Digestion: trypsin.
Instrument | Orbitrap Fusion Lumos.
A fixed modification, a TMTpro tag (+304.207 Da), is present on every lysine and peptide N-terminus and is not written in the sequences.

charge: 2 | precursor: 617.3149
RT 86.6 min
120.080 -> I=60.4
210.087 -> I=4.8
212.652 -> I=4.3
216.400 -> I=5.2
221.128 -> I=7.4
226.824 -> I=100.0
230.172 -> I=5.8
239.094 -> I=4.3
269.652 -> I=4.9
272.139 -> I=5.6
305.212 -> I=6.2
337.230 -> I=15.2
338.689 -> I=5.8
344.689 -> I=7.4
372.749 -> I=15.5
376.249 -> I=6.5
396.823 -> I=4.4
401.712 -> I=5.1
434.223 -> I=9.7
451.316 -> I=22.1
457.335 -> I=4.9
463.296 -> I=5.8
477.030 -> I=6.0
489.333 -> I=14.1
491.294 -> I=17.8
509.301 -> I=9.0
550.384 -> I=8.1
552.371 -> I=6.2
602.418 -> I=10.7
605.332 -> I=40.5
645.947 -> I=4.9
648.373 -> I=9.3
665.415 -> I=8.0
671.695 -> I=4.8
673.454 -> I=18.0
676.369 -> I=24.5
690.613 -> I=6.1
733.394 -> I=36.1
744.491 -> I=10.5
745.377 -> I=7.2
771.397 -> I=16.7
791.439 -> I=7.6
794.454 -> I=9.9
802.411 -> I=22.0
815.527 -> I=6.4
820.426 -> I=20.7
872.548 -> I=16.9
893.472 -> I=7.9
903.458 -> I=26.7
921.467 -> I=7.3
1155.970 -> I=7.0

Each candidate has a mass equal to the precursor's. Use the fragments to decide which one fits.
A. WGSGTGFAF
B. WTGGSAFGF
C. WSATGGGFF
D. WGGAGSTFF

D, namely WGGAGSTFF. Matched b and y ions: 1 for A, 1 for B, 2 for C and 6 for D.

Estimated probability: 0.99
Labelled peaks: 120.080 is immonium F; 605.332 is b3; 733.394 is b5; 903.458 is b7-H2O; 676.369 is b4; 802.411 is b6-H2O; 820.426 is b6; 491.294 is b1; 648.373 is a4; 893.472 is a7; 921.467 is b7; 305.212 is tag ion; 463.296 is a1